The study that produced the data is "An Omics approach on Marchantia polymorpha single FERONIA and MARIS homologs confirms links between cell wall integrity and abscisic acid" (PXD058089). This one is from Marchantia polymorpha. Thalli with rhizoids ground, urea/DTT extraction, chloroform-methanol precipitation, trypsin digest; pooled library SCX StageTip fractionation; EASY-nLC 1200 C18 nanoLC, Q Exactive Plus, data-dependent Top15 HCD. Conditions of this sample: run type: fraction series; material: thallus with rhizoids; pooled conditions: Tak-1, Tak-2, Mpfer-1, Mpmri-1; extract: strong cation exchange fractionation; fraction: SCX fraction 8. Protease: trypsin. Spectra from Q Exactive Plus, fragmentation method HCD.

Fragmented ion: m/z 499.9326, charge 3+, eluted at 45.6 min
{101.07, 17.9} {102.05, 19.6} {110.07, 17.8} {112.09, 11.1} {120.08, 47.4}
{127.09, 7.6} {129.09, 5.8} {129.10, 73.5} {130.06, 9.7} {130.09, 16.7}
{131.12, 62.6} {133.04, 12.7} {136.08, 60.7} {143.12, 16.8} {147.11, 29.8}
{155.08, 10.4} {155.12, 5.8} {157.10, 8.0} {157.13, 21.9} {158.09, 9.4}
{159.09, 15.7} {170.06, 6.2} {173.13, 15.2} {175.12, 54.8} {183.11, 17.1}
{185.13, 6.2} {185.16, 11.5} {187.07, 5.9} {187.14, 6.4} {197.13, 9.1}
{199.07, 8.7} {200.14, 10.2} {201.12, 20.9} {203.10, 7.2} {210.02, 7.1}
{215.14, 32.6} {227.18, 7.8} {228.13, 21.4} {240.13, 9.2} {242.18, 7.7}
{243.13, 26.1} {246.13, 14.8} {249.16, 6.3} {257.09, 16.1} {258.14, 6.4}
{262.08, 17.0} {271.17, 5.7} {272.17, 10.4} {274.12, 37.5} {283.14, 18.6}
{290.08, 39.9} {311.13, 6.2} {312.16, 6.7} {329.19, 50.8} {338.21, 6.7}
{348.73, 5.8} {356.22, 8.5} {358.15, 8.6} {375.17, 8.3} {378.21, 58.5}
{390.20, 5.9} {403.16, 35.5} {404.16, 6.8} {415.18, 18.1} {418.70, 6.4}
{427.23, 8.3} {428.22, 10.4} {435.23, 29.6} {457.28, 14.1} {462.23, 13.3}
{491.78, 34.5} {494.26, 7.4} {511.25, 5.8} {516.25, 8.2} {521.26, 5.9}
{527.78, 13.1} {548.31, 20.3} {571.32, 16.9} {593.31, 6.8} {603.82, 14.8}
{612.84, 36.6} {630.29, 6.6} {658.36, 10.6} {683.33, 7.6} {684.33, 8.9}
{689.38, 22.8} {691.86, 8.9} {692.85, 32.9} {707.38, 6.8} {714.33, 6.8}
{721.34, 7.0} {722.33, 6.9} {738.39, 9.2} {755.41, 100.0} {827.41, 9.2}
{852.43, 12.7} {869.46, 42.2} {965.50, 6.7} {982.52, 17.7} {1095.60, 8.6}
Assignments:
mz,ion
175.12,y1
329.19,y3
457.28,y4
571.32,y5
658.36,y6
755.41,y7
378.21,y7 2+
869.46,y8
435.23,y8 2+
491.78,y9 2+
548.31,y10 2+
612.84,y11 2+
692.85,y12 2+
274.12,b2
403.16,b3
516.25,b4
158.09,y1-NH3
738.39,y7-NH3
852.43,y8-NH3
965.50,y9-NH3
246.13,a2
375.17,a3
494.26,prec-NH3 3+
338.21,internal EIL-H2O
356.22,internal EIL
427.23,internal PSNK
102.05,imm. E
112.09,imm. R-NH3
133.04,imm. C(cam)
Call: LC(cam)EILNPSNKPGR (99%)
PTMs: carbamidomethylation on C2
Calculated monoisotopic mass: 1496.7769 Da
Mass error: -0.7 ppm
Intensity explained: 41%
Backbone bonds with an ion: 11 of 12
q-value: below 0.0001
Source protein: Phospho-2-dehydro-3-deoxyheptonate aldolase (AXG93_4346s1040, A0A176WRX1)
Residues: 379-391
Precursor neutral mass: 1496.776 Da